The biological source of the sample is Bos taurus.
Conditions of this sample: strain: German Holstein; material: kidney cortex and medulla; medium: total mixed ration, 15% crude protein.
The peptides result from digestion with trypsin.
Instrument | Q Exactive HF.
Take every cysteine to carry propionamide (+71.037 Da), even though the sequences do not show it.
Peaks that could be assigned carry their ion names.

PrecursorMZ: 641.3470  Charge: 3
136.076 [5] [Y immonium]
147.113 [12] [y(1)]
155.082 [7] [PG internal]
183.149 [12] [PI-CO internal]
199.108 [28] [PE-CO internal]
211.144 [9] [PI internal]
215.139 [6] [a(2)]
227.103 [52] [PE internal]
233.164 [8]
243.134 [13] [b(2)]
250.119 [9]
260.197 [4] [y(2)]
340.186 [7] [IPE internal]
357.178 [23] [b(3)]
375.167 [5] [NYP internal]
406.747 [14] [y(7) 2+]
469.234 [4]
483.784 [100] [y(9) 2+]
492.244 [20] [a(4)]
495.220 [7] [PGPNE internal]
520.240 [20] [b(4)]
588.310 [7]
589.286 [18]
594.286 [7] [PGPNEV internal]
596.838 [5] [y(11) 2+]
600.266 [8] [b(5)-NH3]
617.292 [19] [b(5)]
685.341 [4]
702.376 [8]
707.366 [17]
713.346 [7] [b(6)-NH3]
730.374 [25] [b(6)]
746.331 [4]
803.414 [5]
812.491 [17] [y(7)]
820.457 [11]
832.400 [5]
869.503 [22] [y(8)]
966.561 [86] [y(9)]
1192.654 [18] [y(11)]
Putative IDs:
1. LENYPIPEPGPNEVLLK	confident
Modified residues: none; Molecular formula: C89H140N20O27; Monoisotopic mass: 1921.0197 Da; Share of listed intensity explained: 85%; Species: Bos taurus